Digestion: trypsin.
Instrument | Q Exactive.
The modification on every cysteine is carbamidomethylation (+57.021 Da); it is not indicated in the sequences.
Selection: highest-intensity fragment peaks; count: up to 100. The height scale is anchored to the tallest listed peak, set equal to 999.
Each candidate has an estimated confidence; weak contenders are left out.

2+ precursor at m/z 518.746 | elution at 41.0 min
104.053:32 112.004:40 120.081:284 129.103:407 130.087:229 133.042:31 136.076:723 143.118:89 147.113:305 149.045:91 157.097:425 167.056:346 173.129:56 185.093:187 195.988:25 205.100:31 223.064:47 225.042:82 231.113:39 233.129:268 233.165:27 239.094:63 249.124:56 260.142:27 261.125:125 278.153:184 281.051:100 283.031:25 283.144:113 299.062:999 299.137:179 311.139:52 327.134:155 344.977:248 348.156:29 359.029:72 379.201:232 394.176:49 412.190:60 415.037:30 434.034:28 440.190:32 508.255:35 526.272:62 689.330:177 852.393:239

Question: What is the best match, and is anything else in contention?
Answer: {"SPYYFTMK": 0.99}

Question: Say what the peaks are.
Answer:
* 147.11 = y1
* 278.15 = y2
* 379.20 = y3
* 526.27 = y4
* 689.33 = y5
* 852.39 = y6
* 185.09 = b2
* 348.16 = b3
* 129.10 = y1-H2O
* 130.09 = y1-NH3
* 260.14 = y2-H2O
* 261.13 = y2-NH3
* 508.26 = y4-H2O
* 157.10 = a2
* 231.11 = FT-H2O internal
* 249.12 = FT internal
* 283.14 = YF-CO internal
* 299.14 = YY-CO internal
* 311.14 = YF internal
* 327.13 = YY internal
* 394.18 = YFT-H2O internal
* 412.19 = YFT internal
* 104.05 = immonium M
* 120.08 = immonium F
* 136.08 = immonium Y

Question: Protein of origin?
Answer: Uncharacterized protein (TPE_0893, S6A885, Treponema pedis), residues 281 to 288.

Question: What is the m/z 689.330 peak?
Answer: The signal at m/z 689.330 is annotated y5: the last 5 residues (YFTMK), charge 1+.

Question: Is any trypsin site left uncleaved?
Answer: None present.